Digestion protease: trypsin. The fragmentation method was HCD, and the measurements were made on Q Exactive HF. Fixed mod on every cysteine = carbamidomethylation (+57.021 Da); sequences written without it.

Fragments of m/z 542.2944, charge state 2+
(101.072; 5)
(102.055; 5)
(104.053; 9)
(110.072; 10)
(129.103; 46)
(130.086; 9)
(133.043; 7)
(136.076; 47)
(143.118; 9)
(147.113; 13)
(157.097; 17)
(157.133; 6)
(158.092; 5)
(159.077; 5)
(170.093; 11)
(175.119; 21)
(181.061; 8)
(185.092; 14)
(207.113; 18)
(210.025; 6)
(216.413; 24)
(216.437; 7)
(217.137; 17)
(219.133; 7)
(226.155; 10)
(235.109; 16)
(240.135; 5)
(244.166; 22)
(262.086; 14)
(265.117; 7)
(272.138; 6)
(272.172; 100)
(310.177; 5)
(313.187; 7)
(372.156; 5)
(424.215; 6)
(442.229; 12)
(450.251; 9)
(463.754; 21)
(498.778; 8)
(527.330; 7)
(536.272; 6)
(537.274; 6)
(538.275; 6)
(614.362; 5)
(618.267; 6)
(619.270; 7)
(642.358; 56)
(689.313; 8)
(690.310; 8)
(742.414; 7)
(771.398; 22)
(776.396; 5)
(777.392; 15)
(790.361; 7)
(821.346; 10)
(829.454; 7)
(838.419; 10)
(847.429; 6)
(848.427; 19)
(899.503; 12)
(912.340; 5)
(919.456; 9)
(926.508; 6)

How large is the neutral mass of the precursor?
1082.574 Da, where the mass equals 2 times (m/z − 1.00728).

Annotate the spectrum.
imm. Q: 101.072
imm. E: 102.055
a2: 157.097
y1-NH3: 158.092
y1: 175.119
b2: 185.092
b3: 313.187
b4-H2O: 424.215
b4: 442.229
y7++: 450.251
y8++: 498.778
y5: 642.358
y6: 771.398
y7: 899.503

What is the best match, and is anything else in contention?
  SPKEPEQLR	near certain